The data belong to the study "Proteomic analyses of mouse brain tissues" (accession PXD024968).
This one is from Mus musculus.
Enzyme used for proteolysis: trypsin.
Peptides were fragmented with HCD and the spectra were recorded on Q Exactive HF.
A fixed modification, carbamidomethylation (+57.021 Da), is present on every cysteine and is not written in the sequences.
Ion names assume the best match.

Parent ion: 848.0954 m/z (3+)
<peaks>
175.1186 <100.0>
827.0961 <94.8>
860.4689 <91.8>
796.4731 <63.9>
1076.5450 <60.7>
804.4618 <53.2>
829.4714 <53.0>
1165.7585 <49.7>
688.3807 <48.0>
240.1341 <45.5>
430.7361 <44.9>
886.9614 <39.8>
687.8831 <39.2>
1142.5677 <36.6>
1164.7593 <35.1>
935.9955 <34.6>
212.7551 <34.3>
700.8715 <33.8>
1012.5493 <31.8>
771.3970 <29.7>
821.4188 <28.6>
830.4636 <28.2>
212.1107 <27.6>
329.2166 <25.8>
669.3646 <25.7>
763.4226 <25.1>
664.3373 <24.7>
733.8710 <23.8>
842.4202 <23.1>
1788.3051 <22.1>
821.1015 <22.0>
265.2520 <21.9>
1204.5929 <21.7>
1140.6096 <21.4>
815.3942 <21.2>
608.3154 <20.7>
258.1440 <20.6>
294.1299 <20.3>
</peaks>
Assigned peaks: {"175.1186": "y1+ +R", "664.3373": "y5+", "763.4226": "y6+ +V", "860.4689": "y7+ +P", "430.7361": "y7++", "1076.5450": "y9+ +SE", "1204.5929": "y10+ +Q", "700.8715": "y12++ +PV", "258.1440": "b3+ +VSA", "608.3154": "b6+ +VNH", "1142.5677": "b11+", "733.8710": "b14++ +PVQ", "796.4731": "y7-CH4SO+", "240.1341": "b3-H2O+", "842.4202": "precursor-NH3+++"}
Top candidate: VSAVNHYGKGEPVQSEPVKM(+15.99)VDR
Estimated probability: 0.90
Formula: C109H176N32O36S
Calculated monoisotopic mass: 2541.2646 Da
Mass error: -0.1 ppm
Intensity explained: 44%
Protein: Titin (Ttn, A2ASS6)
Residues: 22335-22357
Taxon: Mus musculus
Precursor neutral mass: 2541.264 Da
Residues whose order the peaks leave open: V1-A3, V4-H6, Y7-E11, P12-V13, S15-E16, K19-D22